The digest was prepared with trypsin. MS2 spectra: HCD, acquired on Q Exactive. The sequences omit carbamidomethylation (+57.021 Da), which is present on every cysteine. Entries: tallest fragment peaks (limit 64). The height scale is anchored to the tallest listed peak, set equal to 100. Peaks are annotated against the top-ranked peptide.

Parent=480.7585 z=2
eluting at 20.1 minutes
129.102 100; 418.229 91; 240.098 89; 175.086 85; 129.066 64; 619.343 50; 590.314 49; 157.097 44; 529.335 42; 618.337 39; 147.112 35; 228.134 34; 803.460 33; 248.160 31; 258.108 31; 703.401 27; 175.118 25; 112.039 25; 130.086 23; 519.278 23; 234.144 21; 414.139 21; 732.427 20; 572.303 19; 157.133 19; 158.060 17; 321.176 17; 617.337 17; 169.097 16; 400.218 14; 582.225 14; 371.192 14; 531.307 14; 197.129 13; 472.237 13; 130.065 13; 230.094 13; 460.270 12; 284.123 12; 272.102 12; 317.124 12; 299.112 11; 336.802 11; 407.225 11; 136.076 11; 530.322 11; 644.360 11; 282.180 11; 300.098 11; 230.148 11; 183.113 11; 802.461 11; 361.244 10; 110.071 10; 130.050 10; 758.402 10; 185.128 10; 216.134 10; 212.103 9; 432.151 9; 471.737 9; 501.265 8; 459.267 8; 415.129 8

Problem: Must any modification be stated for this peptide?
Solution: Yes - acetylation on the N-terminus.

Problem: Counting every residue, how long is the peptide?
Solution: Residue count: 9.

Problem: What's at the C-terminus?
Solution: The residue is lysine (K).

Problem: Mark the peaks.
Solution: 147.112 -> y1 +K, 234.144 -> y2 +S, 321.176 -> y3 +S, 418.229 -> y4 +P, 519.278 -> y5 +T, 590.314 -> y6 +A, 703.401 -> y7 +L, 130.050 -> b1 +(ac)-S, 258.108 -> b2 +Q, 371.192 -> b3 +L, 129.102 -> y1-H2O, 130.086 -> y1-NH3, 216.134 -> y2-H2O, 400.218 -> y4-H2O, 501.265 -> y5-H2O, 572.303 -> y6-H2O, 407.225 -> y8-H2O^2+, 240.098 -> b2-H2O, 472.237 -> parent-NH3^2+

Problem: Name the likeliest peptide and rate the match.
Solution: (ac)-SQLATPSSK
Confidence: probable

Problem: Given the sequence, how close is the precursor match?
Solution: The error is +10.5 ppm relative to the theoretical m/z of 480.7535.

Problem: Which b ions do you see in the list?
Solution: b1, b2 and b3.

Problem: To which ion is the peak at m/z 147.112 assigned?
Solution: You are looking at y1 at m/z 147.112, which corresponds to the last residue (K), charge 1+.

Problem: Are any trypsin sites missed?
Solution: Missed sites: 0.